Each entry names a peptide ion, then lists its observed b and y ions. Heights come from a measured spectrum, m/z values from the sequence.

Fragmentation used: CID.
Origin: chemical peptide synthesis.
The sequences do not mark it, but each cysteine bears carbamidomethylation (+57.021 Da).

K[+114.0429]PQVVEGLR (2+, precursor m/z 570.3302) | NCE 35
175.119	8	y1
284.166	3	b4²⁺
288.203	4	y2
336.706	2	y6²⁺
340.198	66	b2
345.224	45	y3
449.261	30	y8²⁺
468.257	23	b3
474.267	43	y4
483.274	6	b8²⁺
573.336	4	y5
666.393	27	b5
672.404	46	y6
795.436	22	b6
800.462	100	y7
852.457	3	b7
897.515	71	y8
965.541	13	b8

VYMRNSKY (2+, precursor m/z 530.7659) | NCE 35
182.081	26	y1
263.139	35	b2
310.176	18	y2
376.181	3	b6²⁺
397.208	6	y3
399.700	18	y6²⁺
440.229	100	b7²⁺
481.232	44	y7²⁺
511.251	6	y4
550.281	6	b4
664.324	18	b5
667.352	15	y5
751.356	47	b6
798.393	56	y6
879.451	38	b7
961.456	6	y7

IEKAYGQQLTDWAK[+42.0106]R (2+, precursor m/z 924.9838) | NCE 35
345.224	7	y2
371.229	4	b3
416.262	13	y3
442.266	17	b4
566.803	2	b10²⁺
602.341	100	y4
605.329	18	b5
662.351	6	b6
704.354	1	y11²⁺
717.368	22	y5
739.873	4	y12²⁺
752.875	2	b13²⁺
790.409	13	b7
803.920	50	y13²⁺
818.416	38	y6
837.928	1	b14²⁺
868.442	11	y14²⁺
918.468	3	b8
931.500	16	y7
1031.552	12	b9
1059.558	27	y8
1132.600	9	b10
1187.617	13	y9
1244.638	70	y10
1247.627	62	b11
1407.702	57	y11
1433.706	9	b12
1478.739	34	y12
1504.743	4	b13
1606.834	2	y13
1674.849	9	b14

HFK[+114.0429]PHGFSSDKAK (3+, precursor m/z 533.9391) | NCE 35
218.150	8	y2
285.135	21	b2
346.245	24	y3
381.196	63	b5²⁺
391.706	3	y7²⁺
409.706	24	b6²⁺
420.217	6	y8²⁺
461.272	10	y4
483.241	43	b7²⁺
488.746	14	y9²⁺
526.757	6	b8²⁺
527.273	42	b3
537.272	1	y10²⁺
548.304	7	y5
570.273	9	b9²⁺
624.325	15	b4
627.786	100	b10²⁺
635.336	22	y6
658.341	27	y11²⁺
691.834	50	b11²⁺
727.352	67	b12²⁺
731.875	36	y12²⁺
761.384	11	b5
782.404	11	y7
818.406	3	b6
839.426	31	y8
965.474	2	b7
976.485	6	y9
1073.537	10	y10